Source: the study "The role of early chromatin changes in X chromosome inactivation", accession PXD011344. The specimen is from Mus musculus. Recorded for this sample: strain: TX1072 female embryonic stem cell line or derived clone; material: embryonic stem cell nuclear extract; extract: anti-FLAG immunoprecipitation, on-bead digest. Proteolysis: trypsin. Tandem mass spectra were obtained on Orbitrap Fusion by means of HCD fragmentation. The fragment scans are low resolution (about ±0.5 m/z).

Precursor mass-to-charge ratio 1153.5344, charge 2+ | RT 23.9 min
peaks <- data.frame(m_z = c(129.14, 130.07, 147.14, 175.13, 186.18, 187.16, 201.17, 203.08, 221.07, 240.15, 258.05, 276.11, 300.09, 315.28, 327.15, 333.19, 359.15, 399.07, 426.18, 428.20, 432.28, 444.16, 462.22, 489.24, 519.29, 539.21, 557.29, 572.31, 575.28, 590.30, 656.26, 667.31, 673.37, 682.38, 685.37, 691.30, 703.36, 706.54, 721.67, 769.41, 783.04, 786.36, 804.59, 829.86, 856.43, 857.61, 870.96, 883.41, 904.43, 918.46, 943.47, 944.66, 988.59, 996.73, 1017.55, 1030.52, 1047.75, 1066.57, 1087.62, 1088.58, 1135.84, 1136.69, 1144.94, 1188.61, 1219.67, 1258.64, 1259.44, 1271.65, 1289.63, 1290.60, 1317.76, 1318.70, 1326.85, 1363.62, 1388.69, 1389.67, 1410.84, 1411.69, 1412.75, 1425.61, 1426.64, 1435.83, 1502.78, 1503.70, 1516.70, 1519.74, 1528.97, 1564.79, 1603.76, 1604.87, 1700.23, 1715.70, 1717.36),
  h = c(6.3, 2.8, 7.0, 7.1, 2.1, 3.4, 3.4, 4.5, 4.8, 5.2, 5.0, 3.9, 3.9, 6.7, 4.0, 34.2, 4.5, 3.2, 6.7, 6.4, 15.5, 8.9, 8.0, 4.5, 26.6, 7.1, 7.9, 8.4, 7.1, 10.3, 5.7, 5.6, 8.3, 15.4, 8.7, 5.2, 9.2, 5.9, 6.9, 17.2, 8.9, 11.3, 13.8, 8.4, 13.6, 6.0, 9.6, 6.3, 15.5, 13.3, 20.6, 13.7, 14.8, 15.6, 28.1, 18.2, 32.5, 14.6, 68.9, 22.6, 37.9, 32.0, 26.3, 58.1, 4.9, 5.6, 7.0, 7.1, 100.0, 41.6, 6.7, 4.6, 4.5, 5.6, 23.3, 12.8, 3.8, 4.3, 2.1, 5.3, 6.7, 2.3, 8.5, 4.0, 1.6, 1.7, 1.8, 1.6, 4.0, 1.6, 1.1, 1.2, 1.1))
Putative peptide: ISGSTEQTNVTTGSSSSYSVGEK 0.99
PTMs: none | Elemental formula: C93H152N26O42 | Calculated monoisotopic mass: 2305.0557 Da | Error: -0.6 ppm | Explained intensity: 63% | Bonds covered: 18 of 22 | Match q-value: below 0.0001 | Source protein: Centrosome-associated protein ALMS1 (Alms1, Q8K4E0) | Residues: 890-912 | Organism: Mus musculus | Precursor neutral mass: 2305.054 Da | Order taken from the database: I1-S2, G3-E6
Assignments: 147.14 [y1 +K]; 276.11 [y2 +E]; 333.19 [y3 +G]; 432.28 [y4 +V]; 519.29 [y5 +S]; 682.38 [y6 +Y]; 769.41 [y7 +S]; 856.43 [y8 +S]; 943.47 [y9 +S]; 1030.52 [y10 +S]; 1087.62 [y11 +G]; 1188.61 [y12 +T]; 1289.63 [y13 +T]; 1388.69 [y14 +V]; 1502.78 [y15 +N]; 1603.76 [y16 +T]; 201.17 [b2 +IS]; 575.28 [b6]; 703.36 [b7 +Q]; 804.59 [b8 +T]; 918.46 [b9 +N]; 1017.55 [b10 +V]; 1219.67 [b12 +TT]; 1363.62 [b14 +GS]; 129.14 [y1-H2O]; 315.28 [y3-H2O]; 1271.65 [y13-H2O]; 240.15 [b3-H2O]; 327.15 [b4-H2O]; 428.20 [b5-H2O]; 557.29 [b6-H2O]; 685.37 [b7-H2O]; 786.36 [b8-H2O]; 1258.64 [b13-H2O]; 1519.74 [b16-H2O]; 857.61 [y8 13C]; 944.66 [y9 13C]; 1088.58 [y11 13C]; 1290.60 [y13 13C]; 1389.67 [y14 13C]; 1503.70 [y15 13C]; 1604.87 [y16 13C]